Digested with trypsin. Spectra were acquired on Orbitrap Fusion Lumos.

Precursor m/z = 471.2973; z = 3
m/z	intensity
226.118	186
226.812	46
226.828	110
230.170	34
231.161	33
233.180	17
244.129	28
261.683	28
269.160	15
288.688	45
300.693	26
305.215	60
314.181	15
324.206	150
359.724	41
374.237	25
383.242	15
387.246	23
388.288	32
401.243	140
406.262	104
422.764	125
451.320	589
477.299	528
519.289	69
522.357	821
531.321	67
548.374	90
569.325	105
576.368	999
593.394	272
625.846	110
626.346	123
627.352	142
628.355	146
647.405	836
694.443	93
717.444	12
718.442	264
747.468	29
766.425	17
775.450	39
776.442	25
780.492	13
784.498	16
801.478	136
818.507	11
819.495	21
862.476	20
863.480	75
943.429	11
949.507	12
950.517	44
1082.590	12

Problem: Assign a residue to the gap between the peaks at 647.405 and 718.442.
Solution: Taking the difference yields 71.037, in agreement with alanine (A), residue mass 71.037.

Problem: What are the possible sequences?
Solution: (tmtpro)-TAVAATAAK(tmtpro)
ID confidence: very high, 99%

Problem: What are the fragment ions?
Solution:
576.368	b3
647.405	b4
522.357	y2
451.320	y1
477.299	b2
593.394	y3
718.442	b5
226.118	internal-AAT-H2O
801.478	b6-H2O
406.262	b1
694.443	y4
548.374	a3
305.215	cleaved tag
288.688	y3-NH3++
747.468	y5-H2O
261.683	y2++
244.129	internal-AAT
374.237	y5-H2O++
819.495	b6
383.242	y5++
818.507	y6-H2O

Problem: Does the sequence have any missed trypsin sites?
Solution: No missed cleavages.

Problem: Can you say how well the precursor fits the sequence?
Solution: The theoretical value, m/z 471.2970, yields a relative error of +0.6 ppm.

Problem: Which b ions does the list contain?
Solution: b1, b2, b3, b4, b5 and b6.